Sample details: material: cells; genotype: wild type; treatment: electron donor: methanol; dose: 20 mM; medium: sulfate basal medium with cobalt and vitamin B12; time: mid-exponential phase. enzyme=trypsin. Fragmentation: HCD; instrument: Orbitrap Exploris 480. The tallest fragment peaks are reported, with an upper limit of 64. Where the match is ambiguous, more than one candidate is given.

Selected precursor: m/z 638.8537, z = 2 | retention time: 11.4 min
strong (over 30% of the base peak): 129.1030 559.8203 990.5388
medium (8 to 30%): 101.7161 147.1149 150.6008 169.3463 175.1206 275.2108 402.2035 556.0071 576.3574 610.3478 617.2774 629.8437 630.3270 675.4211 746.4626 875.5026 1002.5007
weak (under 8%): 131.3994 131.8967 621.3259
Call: GTKDEAVAMVKK
Posterior probability: 99%
Modified residues: none
Molecular formula: C54H97N15O18S
Theoretical neutral mass: 1275.6857 Da
Mass error: +5.6 ppm
Backbone bonds with an ion: 9 of 11
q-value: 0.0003
Neutral mass: 1275.693 Da
Peak identities: 129.1030 y1-H2O, 147.1149 y1, 275.2108 y2, 402.2035 b4, 559.8203 y10²⁺, 576.3574 y5, 610.3478 y11²⁺, 629.8437 p-H2O²⁺, 630.3270 p-NH3²⁺, 675.4211 y6, 746.4626 y7, 875.5026 y8, 990.5388 y9, 1002.5007 b10